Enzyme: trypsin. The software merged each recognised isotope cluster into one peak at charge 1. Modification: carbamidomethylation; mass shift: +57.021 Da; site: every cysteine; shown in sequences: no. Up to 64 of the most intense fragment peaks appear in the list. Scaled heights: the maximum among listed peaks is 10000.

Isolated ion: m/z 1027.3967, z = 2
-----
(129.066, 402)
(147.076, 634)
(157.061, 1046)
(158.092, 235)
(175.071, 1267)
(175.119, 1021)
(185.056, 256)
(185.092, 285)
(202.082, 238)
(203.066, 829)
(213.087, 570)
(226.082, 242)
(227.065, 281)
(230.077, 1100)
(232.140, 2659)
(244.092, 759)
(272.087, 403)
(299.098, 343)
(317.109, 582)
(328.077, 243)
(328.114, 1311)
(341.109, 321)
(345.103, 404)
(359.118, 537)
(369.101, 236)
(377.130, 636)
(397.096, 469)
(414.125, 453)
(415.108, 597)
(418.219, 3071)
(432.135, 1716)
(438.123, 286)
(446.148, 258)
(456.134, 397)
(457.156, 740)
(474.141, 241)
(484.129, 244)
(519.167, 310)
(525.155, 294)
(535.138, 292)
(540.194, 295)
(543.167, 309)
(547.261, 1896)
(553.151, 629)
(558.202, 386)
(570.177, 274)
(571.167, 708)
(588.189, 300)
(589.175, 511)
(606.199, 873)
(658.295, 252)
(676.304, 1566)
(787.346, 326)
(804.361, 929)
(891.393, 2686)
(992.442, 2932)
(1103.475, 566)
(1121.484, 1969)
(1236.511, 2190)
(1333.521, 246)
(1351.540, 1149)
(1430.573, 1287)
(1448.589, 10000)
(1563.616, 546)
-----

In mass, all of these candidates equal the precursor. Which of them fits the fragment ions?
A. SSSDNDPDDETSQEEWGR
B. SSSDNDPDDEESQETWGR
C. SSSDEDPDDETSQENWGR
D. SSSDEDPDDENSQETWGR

A, sequence SSSDNDPDDETSQEEWGR. Per candidate, the matched b and y ions number 16 for A, 12 for B, 5 for C and 5 for D.

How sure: 0.99
Ion assignments:
ion	m/z
y12	1448.589
y3	418.219
y8	992.442
y7	891.393
y2	232.140
y10	1236.511
y9	1121.484
y4	547.261
internal SDND	432.135
y5	676.304
internal DPD	328.114
y12-H2O	1430.573
b2	175.071
y11	1351.540
internal DN	230.077
b2-H2O	157.061
y1	175.119
y6	804.361
b6	606.199
internal SD	203.066
b3-H2O	244.092
internal PDDE	457.156
b4	377.130
a2	147.076
internal SDN	317.109
internal DP	213.087
y9-H2O	1103.475
y13	1563.616
b4-H2O	359.118
b6-NH3	589.175
internal DND	345.103
internal PDDET	558.202
internal SDN-H2O	299.098
b6-H2O	588.189
internal DP-CO	185.092
internal SD-H2O	185.056
y5-H2O	658.295
y11-H2O	1333.521
internal DN-CO	202.082
y1-NH3	158.092